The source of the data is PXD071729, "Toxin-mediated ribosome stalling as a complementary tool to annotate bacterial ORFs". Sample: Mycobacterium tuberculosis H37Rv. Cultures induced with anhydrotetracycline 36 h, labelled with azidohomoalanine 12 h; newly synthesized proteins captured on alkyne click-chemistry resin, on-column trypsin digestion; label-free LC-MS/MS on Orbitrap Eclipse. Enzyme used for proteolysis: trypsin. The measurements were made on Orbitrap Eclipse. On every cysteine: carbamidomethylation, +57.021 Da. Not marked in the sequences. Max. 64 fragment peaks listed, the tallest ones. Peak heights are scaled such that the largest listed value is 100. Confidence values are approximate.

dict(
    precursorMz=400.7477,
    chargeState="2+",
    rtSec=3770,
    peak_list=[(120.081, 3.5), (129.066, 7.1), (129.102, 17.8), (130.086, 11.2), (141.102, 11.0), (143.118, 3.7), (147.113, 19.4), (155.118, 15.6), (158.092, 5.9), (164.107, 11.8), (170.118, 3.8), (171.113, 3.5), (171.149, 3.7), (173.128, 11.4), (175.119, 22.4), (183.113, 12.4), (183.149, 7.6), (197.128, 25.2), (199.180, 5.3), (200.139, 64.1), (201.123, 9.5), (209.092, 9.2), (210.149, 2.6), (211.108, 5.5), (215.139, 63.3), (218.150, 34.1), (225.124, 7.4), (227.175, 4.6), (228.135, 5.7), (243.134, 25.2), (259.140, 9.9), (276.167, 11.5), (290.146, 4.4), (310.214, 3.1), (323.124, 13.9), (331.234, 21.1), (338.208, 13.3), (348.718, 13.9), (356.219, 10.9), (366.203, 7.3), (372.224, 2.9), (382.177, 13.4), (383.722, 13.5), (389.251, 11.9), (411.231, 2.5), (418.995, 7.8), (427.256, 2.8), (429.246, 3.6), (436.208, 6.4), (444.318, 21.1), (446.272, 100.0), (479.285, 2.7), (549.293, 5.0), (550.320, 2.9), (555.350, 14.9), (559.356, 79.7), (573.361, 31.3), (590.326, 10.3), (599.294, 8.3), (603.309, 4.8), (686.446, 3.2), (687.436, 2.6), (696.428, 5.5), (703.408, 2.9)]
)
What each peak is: 147.113 (y1 +K); 218.150 (y2 +A); 331.234 (y3 +L); 444.318 (y4 +L); 573.361 (y5 +E); 686.446 (y6 +I); 228.135 (b2 +NI); 129.102 (y1-H2O); 130.086 (y1-NH3); 201.123 (y2-NH3); 555.350 (y5-H2O); 211.108 (b2-NH3); 200.139 (a2); 427.256 (int ELLA)
Putative peptide: NIELLAK (confidence 99%)
Molecular formula: C36H65N9O11
Calculated monoisotopic mass: 799.4804 Da
Share of listed intensity explained: 29%
Backbone bonds with an ion: 6 of 6
Species: Mycobacterium tuberculosis
Observed mass: 799.481 Da
Residues the ladder does not order: none
Another precursor seems to contribute: EILGLTR (2+, m/z 401.25): 175.119 (y1); 243.134 (b2); 276.167 (y2); 356.219 (b3); 389.251 (y3); 446.272 (y4); 559.356 (y5)